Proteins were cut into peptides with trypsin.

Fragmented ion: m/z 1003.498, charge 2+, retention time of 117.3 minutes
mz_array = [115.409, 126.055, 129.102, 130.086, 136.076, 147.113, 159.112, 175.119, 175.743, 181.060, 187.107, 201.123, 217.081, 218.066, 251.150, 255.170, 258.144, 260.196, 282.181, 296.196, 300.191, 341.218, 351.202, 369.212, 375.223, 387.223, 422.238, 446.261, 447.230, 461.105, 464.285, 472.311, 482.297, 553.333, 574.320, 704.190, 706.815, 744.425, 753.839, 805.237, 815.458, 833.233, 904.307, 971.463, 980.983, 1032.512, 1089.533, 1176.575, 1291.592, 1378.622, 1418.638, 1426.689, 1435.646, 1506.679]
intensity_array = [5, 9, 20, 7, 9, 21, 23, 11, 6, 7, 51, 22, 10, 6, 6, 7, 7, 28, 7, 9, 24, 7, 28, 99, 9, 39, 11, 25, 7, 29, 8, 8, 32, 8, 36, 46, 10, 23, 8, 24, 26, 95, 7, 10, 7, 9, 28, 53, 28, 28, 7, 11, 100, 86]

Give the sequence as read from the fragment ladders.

Charge 2+ and m/z 1003.498 put the neutral mass of the precursor at 2004.981 Da.

y-ion ladder, read starting at the C-terminus, from H2O plus a proton (19.018):
y1 147.113: +128.095 = K
y2 260.196: +113.083 = L/I
y3 375.223: +115.027 = D
y4 446.261: +71.038 = A
y5 574.320: +128.059 = Q
y7 744.425: +170.105 = a mass that would fit A + V, or G + L/I
y8 815.458: +71.033 = A
y10 1032.512: +217.054 = a mass that would fit C(+57.02) + G
y11 1089.533: +57.021 = G
y12 1176.575: +87.042 = S
y13 1291.592: +115.017 = D
y14 1378.622: +87.030 = S
y15 1435.646: +57.024 = G
y16 1506.679: +71.033 = A
Whole peptide (MH+) minus the last y ion: 499.31 = residues left unassigned

b series, reading in from the N-terminus, initial value a proton (1.007):
b2 187.107: +186.100 = a mass that would fit S + V
b3 300.191: +113.084 = L/I
b4 387.223: +87.032 = S

Given the precursor mass, the b ion at 387.223 and the y ion at 1506.679 break bonds that are 113.09 apart: L/I

These steps get as far as (186.100 Da)LSLAGSDSG(217.054 Da)A(170.105 Da)QADLK, leaving the gaps open. Leu and Ile weigh the same, so both are written L.

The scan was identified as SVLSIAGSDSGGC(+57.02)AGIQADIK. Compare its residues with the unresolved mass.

186.100 Da is SV, whose residues add up to 186.100.
217.054 Da is GC(+57.02), whose residues add up to 217.052.
170.105 Da is GI, whose residues add up to 170.106.
The peptide's calculated mass is 2004.979 Da.

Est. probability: 0.99
What each peak is:
mz,ion
147.11,y1+
260.20,y2+
375.22,y3+
446.26,y4+
574.32,y5+
744.43,y7+
815.46,y8+
1032.51,y10+
1089.53,y11+
1176.58,y12+
1291.59,y13+
1378.62,y14+
1435.65,y15+
1506.68,y16+
753.84,y16++
187.11,b2+
300.19,b3+
387.22,b4+
129.10,y1-H2O+
130.09,y1-NH3+
282.18,b3-H2O+
369.21,b4-H2O+
482.30,b5-H2O+
553.33,b6-H2O+
159.11,a2+
201.12,int(LS)